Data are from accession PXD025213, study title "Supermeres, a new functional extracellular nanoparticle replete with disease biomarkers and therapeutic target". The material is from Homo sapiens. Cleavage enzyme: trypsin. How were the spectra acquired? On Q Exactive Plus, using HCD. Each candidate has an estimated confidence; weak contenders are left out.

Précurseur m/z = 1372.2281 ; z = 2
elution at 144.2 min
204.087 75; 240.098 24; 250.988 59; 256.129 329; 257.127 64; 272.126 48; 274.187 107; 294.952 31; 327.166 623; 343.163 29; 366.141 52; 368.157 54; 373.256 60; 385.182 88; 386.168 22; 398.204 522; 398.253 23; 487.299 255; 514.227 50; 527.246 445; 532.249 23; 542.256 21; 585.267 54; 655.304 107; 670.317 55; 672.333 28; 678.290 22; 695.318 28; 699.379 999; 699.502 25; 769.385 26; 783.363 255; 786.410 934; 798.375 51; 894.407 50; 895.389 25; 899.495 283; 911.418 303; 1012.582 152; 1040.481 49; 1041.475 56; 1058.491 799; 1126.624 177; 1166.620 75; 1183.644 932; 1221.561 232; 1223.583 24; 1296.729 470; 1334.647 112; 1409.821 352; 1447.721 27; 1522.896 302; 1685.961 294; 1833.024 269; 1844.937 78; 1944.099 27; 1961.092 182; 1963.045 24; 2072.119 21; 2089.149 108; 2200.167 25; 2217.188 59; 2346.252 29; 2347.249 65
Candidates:
#1 (ac)-AAAAAEQQQFYLLLGNLLSPDNVVR (prob. 99%)
Modified residues: acetylation on the N-terminus
Molecular formula: C123H195N33O38
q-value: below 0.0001
Protein's organism: Homo sapiens
Order not fixed by the main ion series: A1-A3, P20-D21, V24-R25
Marked peaks: [(256.129, "b3"), (257.127, "internal-QQ"), (272.126, "internal-AAE"), (274.187, "y2"), (327.166, "b4"), (343.163, "internal-AAAE"), (368.157, "internal-EQQ-H2O"), (373.256, "y3"), (385.182, "internal-QQQ"), (386.168, "internal-EQQ"), (398.204, "b5"), (487.299, "y4"), (514.227, "internal-EQQQ"), (527.246, "b6"), (532.249, "internal-QQQF"), (655.304, "b7"), (699.379, "y6"), (769.385, "y7-NH3"), (783.363, "b8"), (786.410, "y7"), (899.495, "y8"), (911.418, "b9"), (1012.582, "y9"), (1040.481, "b10-H2O"), (1058.491, "b10"), (1126.624, "y10"), (1166.620, "y11-NH3"), (1183.644, "y11"), (1221.561, "b11"), (1296.729, "y12"), (1334.647, "b12"), (1409.821, "y13"), (1447.721, "b13"), (1522.896, "y14"), (1685.961, "y15"), (1833.024, "y16"), (1961.092, "y17"), (2072.119, "y18-NH3"), (2089.149, "y18"), (2200.167, "y19-NH3"), (2217.188, "y19"), (2346.252, "y20"), (2347.249, "y20 iso1")]